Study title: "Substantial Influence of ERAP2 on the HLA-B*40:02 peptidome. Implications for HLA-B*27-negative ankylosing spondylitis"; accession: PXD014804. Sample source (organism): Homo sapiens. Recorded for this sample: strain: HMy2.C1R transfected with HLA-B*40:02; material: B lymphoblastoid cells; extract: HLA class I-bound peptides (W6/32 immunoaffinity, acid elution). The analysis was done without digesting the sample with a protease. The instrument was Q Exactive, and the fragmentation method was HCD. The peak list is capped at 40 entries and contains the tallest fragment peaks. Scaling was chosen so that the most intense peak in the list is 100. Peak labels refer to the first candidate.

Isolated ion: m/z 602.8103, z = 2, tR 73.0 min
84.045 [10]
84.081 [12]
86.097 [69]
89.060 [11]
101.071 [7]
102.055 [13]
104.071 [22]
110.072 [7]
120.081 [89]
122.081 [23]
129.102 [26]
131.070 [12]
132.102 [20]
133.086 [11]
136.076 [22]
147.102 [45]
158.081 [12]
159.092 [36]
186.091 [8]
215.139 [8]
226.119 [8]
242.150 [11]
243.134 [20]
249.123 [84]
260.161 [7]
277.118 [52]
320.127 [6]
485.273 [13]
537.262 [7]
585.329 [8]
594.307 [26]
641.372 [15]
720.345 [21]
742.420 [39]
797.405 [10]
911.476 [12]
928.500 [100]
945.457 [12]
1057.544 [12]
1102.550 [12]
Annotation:
y1: 132.102
y2: 260.161
y4: 485.273
y5: 641.372
y6: 742.420
y7: 928.500
y8: 1057.544
b2: 277.118
b5: 720.345
b7: 945.457
b8^2+: 537.262
y2-18: 242.150
y2-17: 243.134
y7-17: 911.476
a2: 249.123
int. PQ: 226.119
imm. E-18: 84.045
imm. L/I: 86.097
imm. Q: 101.071
imm. E: 102.055
imm. F: 120.081
imm. W: 159.092
Interpretation: FEWTRPQQL
Estimated confidence: high
Formula: C56H81N15O15
Calculated monoisotopic mass: 1203.6037 Da
Error: +2.0 ppm
Explained intensity: 70%
From protein: DmX-like protein 2 (DMXL2, Q8TDJ6)
Location: 2790-2798
Organism: Homo sapiens
Neutral mass: 1203.606 Da
Residues whose order the peaks leave open: P6-Q7